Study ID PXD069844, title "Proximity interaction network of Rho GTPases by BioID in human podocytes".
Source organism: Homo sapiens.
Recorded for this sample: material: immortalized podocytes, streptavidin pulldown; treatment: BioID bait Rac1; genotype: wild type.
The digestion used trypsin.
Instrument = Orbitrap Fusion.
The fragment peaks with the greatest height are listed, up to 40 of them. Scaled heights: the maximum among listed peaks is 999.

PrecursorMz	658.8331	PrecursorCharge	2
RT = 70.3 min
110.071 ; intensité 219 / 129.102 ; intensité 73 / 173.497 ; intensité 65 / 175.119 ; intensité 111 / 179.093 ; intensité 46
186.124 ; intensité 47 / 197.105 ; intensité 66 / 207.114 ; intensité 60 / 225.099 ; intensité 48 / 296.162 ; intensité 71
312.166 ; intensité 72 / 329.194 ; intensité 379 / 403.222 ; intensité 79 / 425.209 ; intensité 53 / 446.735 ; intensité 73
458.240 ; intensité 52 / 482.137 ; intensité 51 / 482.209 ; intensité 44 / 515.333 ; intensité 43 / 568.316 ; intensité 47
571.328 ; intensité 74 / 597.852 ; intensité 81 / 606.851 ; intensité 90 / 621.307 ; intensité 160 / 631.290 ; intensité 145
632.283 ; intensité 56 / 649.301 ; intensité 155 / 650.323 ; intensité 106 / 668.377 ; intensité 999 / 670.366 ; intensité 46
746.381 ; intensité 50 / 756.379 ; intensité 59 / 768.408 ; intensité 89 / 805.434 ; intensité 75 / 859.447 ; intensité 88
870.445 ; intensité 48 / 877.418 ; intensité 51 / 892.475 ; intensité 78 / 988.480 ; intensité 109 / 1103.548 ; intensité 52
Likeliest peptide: (pyro)-QALESHPLEPGR - 99%
Modifications: cyclisation to pyroglutamate on the N-terminus
Formula: C57H89N17O19
Calculated monoisotopic mass: 1315.6521 Da
Precursor error: -0.3 ppm
Explained intensity: 76%
Bond coverage: 8 of 11
Organism: Homo sapiens
Precursor neutral mass: 1315.652 Da
Annotated peaks: 110.071 -> imm. H, 175.119 -> y1, 197.105 -> internal SH-CO, 225.099 -> internal SH, 296.162 -> b3, 312.166 -> y3-NH3, 329.194 -> y3, 403.222 -> y7²⁺, 425.209 -> b4, 446.735 -> y8²⁺, 458.240 -> y4, 571.328 -> y5, 621.307 -> a6, 631.290 -> b6-H2O, 632.283 -> b6-NH3, 649.301 -> b6, 650.323 -> prec-NH3²⁺, 668.377 -> y6, 805.434 -> y7, 859.447 -> b8, 892.475 -> y8, 988.480 -> b9